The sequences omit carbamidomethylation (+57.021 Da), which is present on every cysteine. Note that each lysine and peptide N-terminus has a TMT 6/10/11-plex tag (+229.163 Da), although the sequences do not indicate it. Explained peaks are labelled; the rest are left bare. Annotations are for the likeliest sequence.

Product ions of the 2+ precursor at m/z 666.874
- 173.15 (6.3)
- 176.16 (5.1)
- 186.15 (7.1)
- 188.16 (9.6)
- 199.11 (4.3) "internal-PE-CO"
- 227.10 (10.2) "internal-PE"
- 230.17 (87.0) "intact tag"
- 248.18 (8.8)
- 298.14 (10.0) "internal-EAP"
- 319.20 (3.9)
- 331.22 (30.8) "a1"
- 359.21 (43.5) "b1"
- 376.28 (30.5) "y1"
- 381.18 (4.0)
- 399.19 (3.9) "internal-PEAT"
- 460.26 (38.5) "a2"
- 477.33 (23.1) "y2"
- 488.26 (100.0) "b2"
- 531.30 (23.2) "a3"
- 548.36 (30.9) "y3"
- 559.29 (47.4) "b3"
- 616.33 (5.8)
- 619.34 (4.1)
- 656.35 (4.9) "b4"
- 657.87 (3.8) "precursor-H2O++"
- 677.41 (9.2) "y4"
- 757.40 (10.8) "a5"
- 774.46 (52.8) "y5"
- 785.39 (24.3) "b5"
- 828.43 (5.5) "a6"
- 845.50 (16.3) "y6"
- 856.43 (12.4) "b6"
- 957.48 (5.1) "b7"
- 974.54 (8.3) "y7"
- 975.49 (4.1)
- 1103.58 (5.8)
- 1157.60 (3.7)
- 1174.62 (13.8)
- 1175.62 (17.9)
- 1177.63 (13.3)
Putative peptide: EEAPEATK [99%]
Calculated monoisotopic mass: 1331.7338 Da
Backbone bonds with an ion: 7 of 7
Protein match: Microtubule-associated protein 1B (Map1b, P15205)
Neutral mass: 1331.733 Da
Order not shown by the fragments: none

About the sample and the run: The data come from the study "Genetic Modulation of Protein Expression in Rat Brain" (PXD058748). Source organism: Rattus norvegicus. Conditions of this sample: material: whole brain. Cleaved with trypsin. MS instrument: Orbitrap Fusion | fragmentation: HCD.